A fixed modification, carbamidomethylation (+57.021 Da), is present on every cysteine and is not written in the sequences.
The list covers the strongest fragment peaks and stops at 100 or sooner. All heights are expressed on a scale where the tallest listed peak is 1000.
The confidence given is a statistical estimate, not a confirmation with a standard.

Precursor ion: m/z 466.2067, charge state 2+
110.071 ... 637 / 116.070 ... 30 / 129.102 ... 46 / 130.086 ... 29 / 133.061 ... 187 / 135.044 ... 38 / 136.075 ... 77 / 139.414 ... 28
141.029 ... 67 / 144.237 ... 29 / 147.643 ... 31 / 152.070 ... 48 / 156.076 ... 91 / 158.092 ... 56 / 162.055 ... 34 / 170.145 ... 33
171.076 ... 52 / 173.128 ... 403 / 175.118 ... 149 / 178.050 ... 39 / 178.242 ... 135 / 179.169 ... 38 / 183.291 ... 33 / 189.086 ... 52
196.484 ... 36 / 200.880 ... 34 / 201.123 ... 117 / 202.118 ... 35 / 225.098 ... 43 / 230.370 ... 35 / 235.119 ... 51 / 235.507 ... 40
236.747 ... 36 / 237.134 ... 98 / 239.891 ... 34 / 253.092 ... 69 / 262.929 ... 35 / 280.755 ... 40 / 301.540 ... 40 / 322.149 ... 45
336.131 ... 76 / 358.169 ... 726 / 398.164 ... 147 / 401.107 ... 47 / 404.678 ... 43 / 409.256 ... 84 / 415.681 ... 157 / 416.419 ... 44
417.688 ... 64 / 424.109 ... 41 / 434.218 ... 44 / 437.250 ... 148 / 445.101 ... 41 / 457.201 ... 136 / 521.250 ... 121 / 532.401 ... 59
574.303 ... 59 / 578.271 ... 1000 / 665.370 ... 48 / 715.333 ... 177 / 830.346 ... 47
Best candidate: TDHGSCVR
Match probability: 0.99
Alternatives: n/a
Molecular formula: C35H58N14O14S; Theoretical neutral mass: 930.3978 Da; Precursor error: +1.2 ppm; Explained intensity: 53%; Bond coverage: 6 of 7; Residues the ladder does not order: C6-V7
Peaks accounted for: 110.071: imm. H, 158.092: y1-NH3+, 175.118: y1+, 189.086: a2+, 225.098: internal DH-CO, 253.092: internal DH, 336.131: b3-H2O+, 358.169: y6++, 415.681: y7++, 434.218: y3+, 457.201: prec-H2O++, 521.250: y4+, 578.271: y5+, 715.333: y6+

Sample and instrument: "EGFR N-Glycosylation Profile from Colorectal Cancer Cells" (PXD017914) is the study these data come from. This one is from Homo sapiens. The sample: material: EGFR immunoprecipitate from colorectal cancer cells (in-gel digest); extract: EGFR immunoprecipitation, ~170 kDa gel band. Cleaved with trypsin. Measured on Orbitrap Fusion (HCD).